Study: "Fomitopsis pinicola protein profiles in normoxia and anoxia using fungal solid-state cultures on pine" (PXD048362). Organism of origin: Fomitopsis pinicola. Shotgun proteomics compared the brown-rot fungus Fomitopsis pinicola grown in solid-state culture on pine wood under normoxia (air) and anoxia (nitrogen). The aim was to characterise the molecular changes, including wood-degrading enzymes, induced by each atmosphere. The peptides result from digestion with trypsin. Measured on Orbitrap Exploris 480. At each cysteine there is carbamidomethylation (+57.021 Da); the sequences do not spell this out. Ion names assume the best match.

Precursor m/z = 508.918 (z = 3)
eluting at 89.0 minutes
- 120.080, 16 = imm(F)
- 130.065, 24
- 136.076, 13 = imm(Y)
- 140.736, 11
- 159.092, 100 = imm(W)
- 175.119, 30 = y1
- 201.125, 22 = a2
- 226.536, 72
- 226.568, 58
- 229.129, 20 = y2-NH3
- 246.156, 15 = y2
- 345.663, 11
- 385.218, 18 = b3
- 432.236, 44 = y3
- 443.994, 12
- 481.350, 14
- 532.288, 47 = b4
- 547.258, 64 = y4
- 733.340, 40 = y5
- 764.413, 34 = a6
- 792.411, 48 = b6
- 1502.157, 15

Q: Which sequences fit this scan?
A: DLRFPYWDWAR [confident]